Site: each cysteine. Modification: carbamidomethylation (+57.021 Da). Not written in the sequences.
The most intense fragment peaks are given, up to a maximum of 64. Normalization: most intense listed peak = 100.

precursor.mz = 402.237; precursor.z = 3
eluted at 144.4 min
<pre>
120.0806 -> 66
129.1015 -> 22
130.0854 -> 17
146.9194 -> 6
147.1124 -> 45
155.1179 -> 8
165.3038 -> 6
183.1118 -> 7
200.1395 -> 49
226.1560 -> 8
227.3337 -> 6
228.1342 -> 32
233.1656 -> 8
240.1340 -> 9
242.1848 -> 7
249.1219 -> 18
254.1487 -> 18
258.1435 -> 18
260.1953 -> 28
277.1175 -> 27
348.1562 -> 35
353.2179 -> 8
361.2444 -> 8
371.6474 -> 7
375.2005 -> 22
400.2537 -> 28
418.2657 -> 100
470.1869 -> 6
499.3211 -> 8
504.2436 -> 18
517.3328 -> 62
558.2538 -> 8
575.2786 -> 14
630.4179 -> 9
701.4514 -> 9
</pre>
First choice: NLFEALVGTLK, 99%
Modifications: none; Formula: C56H93N13O16; Bonds covered: 9 of 10; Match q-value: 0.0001; Protein match: Costars family protein ABRACL (ABRACL, Q9P1F3); Position in protein: 41-51; Taxon: Homo sapiens; Peptide ends: one end was not made by the enzyme
Assigned peaks:
ion	m/z
y4	418.2657
immonium F	120.0806
y5	517.3328
a2	200.1395
y1	147.1124
FEA internal	348.1562
b2	228.1342
y2	260.1953
y4-H2O	400.2537
FE internal	277.1175
b3	375.2005
y1-H2O	129.1015
FE-CO internal	249.1219
b4	504.2436
VGT internal	258.1435
y1-NH3	130.0854
b5	575.2786
y6	630.4179
VGT-H2O internal	240.1340
y7	701.4514
y5-H2O	499.3211
b5-NH3	558.2538
y3	361.2444
y2-H2O	242.1848

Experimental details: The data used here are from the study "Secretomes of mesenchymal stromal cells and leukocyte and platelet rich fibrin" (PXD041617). The analysed material came from Homo sapiens. The protein sample was treated with trypsin for digestion. The measurements used LTQ Orbitrap Elite as the mass spectrometer and HCD for fragmentation.